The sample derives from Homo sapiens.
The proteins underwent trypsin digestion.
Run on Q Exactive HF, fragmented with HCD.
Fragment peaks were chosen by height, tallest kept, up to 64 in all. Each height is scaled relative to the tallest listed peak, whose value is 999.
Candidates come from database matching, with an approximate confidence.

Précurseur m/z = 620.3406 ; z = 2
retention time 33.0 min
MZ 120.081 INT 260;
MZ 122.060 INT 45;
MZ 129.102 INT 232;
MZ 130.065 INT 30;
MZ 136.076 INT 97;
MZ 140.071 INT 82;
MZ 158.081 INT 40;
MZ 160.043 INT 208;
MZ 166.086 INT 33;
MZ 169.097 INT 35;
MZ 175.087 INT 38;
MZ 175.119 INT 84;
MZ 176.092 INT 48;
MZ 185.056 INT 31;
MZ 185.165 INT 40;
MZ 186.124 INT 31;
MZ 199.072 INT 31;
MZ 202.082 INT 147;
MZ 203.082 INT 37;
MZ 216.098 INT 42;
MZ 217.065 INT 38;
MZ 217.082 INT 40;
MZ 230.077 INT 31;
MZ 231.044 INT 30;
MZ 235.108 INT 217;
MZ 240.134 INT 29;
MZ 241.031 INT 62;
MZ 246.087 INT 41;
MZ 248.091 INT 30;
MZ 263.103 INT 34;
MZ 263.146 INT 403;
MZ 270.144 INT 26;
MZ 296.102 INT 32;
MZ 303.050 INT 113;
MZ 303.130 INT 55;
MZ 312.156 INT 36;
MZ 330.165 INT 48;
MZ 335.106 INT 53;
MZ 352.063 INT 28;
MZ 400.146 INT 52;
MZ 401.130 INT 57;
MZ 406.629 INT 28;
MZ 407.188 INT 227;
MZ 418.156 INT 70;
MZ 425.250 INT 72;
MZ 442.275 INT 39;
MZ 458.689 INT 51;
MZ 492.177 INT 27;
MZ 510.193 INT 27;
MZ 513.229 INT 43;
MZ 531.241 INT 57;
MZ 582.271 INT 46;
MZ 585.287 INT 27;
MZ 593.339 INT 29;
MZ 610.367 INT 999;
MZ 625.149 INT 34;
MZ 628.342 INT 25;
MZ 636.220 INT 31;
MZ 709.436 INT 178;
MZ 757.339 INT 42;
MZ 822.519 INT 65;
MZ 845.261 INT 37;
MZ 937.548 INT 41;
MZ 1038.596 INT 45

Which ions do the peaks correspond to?
* 175.12 = y1
* 442.28 = y4
* 610.37 = y6
* 709.44 = y7
* 822.52 = y8
* 937.55 = y9
* 1038.60 = y10
* 202.08 = b2
* 303.13 = b3
* 418.16 = b4
* 531.24 = b5
* 425.25 = y4-NH3
* 593.34 = y6-NH3
* 185.06 = b2-NH3
* 400.15 = b4-H2O
* 401.13 = b4-NH3
* 513.23 = b5-H2O
* 240.13 = APA internal
* 312.16 = TDL-H2O internal
* 330.17 = TDL internal

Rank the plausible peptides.
* SNTDLVPAPAVR [0.99]

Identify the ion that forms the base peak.
m/z 610.367 is identified as y6, representing the last 6 residues (PAPAVR), charge 1+.

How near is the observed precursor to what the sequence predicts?
+3.8 ppm, based on a calculated m/z of 620.3382.

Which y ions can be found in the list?
y1, y4, y6, y7, y8, y9 and y10.